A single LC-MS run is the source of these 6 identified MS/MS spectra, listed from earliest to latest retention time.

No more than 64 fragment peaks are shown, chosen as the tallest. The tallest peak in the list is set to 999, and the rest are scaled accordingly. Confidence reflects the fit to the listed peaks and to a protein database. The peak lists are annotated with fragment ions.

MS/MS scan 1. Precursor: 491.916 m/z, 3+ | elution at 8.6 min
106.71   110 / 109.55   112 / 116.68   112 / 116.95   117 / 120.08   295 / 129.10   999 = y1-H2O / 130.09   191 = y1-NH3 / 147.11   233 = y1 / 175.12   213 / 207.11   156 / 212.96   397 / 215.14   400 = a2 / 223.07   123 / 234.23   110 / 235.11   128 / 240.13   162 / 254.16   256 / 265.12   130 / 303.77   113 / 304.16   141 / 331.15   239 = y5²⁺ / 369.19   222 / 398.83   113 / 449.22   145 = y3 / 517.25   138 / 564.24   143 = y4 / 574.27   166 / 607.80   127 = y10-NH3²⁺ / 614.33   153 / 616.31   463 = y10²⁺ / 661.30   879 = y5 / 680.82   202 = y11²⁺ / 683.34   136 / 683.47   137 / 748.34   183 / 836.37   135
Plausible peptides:
1. LEKDAQKPDC(pam)QK (99%)
Bond coverage: 6 of 11
Order not shown by the fragments: K3-K7, C10-Q11

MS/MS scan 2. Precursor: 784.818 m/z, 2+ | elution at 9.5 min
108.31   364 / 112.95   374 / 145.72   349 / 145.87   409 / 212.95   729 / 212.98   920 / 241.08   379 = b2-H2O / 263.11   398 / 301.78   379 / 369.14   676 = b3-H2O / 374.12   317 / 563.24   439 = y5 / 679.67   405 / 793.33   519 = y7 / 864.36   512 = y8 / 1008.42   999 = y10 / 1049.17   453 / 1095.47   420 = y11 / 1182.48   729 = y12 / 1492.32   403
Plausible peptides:
1. EEQSSGSAETGSEDR (90%)
Bond coverage: 6 of 14
Order not shown by the fragments: E1-Q3, G6-S7, E9-T10, G11-R15

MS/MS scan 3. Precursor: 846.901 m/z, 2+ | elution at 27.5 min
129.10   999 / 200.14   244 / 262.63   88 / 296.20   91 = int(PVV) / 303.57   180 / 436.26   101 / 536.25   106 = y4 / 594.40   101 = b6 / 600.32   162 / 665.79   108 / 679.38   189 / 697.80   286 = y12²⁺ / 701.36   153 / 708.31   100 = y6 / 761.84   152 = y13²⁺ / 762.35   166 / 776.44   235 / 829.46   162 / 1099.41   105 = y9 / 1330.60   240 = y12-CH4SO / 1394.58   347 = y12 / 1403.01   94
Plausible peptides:
1. VAKPVVEM(ox)DGDEMTR (90%)
Bond coverage: 5 of 14
Order not shown by the fragments: V1-A2, P4-V6, E7-D9, G10-D11, E12-R15

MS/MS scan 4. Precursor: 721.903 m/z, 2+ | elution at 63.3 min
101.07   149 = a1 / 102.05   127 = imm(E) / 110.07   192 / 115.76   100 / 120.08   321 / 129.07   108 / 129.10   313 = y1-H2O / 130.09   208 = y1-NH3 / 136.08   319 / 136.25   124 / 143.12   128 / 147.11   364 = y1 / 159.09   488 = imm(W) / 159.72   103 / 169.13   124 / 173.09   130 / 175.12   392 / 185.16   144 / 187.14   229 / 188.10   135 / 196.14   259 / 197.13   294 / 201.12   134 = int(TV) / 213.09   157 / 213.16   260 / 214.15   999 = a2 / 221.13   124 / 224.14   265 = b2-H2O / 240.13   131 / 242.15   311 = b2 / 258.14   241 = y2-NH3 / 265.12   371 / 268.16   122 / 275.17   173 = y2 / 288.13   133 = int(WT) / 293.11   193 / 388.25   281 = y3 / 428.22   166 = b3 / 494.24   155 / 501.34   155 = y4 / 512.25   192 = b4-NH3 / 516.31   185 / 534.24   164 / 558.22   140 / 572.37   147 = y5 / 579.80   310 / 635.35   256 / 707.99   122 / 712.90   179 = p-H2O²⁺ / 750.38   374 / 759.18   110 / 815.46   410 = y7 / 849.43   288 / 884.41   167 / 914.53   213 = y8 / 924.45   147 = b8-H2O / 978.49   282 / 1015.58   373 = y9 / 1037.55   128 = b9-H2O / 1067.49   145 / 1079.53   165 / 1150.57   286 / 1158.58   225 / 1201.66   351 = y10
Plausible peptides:
1. QIWTVNEALIQK (99%)
Bond coverage: 9 of 11
Order not shown by the fragments: Q1-I2, N6-E7

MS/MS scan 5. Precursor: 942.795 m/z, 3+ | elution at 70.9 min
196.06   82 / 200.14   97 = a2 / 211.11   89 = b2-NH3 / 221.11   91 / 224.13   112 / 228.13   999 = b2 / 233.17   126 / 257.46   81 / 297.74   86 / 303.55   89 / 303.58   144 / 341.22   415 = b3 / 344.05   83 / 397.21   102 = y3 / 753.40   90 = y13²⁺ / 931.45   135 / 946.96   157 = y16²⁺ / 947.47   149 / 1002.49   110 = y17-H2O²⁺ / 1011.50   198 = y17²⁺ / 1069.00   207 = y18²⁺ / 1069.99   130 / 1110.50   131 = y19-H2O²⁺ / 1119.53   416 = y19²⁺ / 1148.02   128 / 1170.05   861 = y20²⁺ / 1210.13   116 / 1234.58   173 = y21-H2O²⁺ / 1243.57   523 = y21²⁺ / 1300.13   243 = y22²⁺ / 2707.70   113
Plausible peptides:
1. LNLFTTDEEEEQAALTRPEELSYK (90%)
Bond coverage: 9 of 23
Order not shown by the fragments: L1-N2, Q12-L21, S22-K24

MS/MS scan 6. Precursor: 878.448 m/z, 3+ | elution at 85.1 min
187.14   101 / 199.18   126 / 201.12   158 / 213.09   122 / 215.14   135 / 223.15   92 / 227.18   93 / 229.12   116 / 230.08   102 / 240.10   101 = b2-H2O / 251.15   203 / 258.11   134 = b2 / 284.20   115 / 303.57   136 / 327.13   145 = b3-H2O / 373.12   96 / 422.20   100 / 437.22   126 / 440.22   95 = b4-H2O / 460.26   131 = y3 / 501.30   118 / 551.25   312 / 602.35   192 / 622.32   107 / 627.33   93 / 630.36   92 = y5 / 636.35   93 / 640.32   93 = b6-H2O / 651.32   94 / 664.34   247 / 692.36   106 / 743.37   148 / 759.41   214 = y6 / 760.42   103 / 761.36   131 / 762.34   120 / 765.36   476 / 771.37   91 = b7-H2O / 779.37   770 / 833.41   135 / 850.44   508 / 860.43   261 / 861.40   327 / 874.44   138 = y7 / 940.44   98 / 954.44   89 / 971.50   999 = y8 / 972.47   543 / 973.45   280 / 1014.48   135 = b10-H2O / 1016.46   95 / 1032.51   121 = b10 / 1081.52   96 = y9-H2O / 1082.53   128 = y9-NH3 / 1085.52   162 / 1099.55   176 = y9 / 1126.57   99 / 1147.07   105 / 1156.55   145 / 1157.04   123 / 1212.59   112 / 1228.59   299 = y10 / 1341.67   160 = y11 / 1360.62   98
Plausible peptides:
1. EQSISLMSVGFLLEQPDEAVVWR (90%)
Bond coverage: 10 of 22
Order not shown by the fragments: E1-Q2, S3-G10, F11-L12, A19-V20, V21-R23

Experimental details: Sample origin: Bos taurus. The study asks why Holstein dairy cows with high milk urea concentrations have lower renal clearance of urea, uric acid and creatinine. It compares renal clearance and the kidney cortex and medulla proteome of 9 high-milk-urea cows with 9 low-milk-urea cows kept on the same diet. Sample conditions: strain: German Holstein; material: kidney cortex and medulla; medium: total mixed ration, 15% crude protein. Protease: trypsin. For these measurements the instrument was Q Exactive HF.